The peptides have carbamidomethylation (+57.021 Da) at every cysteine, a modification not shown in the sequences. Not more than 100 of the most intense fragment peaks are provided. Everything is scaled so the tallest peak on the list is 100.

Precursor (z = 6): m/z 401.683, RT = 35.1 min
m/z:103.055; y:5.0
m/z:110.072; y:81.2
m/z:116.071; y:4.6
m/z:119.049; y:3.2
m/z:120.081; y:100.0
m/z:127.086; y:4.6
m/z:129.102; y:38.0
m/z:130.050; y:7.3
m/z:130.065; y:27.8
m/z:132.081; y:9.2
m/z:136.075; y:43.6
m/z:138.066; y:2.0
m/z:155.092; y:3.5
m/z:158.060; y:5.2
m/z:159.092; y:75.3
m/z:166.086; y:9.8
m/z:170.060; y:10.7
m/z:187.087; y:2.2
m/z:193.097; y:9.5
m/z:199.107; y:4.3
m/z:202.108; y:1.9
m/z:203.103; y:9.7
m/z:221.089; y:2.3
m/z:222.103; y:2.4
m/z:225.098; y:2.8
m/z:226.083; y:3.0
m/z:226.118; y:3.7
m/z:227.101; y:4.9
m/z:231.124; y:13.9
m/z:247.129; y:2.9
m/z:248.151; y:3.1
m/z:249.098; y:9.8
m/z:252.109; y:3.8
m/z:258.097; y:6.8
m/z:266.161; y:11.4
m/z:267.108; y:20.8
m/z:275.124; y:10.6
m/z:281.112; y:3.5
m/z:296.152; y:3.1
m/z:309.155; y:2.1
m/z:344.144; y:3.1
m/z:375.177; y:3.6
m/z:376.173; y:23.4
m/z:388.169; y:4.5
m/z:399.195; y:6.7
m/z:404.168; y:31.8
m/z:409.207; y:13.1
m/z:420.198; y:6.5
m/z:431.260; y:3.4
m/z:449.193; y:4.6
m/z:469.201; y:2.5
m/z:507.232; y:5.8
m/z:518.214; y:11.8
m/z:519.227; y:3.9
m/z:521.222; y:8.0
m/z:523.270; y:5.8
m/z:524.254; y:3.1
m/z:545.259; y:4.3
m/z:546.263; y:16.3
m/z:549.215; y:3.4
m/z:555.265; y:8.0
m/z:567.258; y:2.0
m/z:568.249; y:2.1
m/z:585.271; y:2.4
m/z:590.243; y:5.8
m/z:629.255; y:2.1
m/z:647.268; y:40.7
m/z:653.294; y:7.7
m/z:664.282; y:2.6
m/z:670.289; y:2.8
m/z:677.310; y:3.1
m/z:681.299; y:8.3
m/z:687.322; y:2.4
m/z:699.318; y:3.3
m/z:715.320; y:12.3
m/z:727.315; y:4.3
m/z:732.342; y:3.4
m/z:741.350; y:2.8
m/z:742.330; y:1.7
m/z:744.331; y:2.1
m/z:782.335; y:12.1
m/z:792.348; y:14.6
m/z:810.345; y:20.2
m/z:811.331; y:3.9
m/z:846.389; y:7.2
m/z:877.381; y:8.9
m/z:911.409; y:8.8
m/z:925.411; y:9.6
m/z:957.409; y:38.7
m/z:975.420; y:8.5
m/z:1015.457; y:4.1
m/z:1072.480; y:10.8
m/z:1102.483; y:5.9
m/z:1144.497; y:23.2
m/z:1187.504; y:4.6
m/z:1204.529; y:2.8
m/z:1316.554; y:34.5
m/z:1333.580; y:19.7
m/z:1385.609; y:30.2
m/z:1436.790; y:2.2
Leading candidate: (+42.01)-SHHWGYSKHNGPENWHKDF
Match confidence: 99%
Close rivals: none
Modified residues: acetylation on the N-terminus; Chemical formula: C110H141N33O30; Calculated monoisotopic mass: 2404.0522 Da; Matched intensity: 61%
Peak assignments: 166.086 y1 | 281.112 y2 | 409.207 y3 | 546.263 y4 | 732.342 y5 | 846.389 y6 | 975.420 y7 | 1072.480 y8 | 130.050 b1 | 267.108 b2 | 404.168 b3 | 590.243 b4 | 647.268 b5 | 449.193 b7^2 | 1333.580 b11 | 715.320 y5-17 | 957.409 y7-18 | 249.098 b2-18 | 629.255 b5-18 | 1144.497 b9-18 | 1316.554 b11-17 | 376.173 a3 | 199.107 internal PE-28 | 227.101 internal PE | 247.129 internal HH-28 | 252.109 internal HN | 266.161 internal KH | 275.124 internal HH | 664.282 internal PENWH | 110.072 immonium H | 120.081 immonium F | 136.075 immonium Y | 159.092 immonium W

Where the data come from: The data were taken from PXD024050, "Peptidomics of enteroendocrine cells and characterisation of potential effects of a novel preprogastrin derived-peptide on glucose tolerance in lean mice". Sample origin: Mus musculus. Prep note: protease digestion skipped. MS instrument: Q Exactive.